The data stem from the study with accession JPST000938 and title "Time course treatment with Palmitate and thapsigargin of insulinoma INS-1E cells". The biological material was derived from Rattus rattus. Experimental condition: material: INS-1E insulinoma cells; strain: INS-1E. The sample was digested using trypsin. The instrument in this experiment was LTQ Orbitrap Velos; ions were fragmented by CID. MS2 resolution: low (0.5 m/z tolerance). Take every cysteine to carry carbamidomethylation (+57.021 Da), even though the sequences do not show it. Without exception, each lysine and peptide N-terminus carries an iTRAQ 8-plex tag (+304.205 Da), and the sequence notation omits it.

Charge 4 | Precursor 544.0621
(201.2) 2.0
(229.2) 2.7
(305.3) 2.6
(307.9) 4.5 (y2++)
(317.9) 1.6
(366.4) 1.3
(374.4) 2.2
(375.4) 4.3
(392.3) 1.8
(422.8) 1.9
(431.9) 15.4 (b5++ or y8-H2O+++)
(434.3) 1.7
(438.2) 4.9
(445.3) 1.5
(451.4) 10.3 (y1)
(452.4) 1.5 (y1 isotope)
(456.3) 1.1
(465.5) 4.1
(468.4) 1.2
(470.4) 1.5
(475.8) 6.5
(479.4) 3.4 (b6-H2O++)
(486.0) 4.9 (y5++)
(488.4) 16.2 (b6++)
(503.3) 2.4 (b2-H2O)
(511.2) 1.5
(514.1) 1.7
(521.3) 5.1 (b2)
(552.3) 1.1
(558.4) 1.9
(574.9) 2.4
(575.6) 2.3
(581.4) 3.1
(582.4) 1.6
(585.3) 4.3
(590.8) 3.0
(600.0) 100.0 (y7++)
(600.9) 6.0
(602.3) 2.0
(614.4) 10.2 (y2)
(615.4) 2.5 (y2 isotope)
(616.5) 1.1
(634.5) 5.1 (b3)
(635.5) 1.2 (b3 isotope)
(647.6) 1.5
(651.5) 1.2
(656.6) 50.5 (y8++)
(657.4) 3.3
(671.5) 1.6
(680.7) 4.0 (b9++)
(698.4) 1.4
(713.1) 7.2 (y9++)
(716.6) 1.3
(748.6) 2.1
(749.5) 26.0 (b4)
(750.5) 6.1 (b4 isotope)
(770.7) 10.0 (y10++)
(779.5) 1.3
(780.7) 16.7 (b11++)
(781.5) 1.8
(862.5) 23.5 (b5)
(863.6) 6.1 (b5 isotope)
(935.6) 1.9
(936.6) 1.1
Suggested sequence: SELDLLDIRAEYK
Probability: 0.99
Elemental formula: C83[13C]14H161N23[15N]2O30
Calculated monoisotopic mass: 2172.2252 Da
Error: -2.7 ppm
Neutral mass: 2172.219 Da
Stretches of unproven order: S1-E2, D7-I8, A10-E11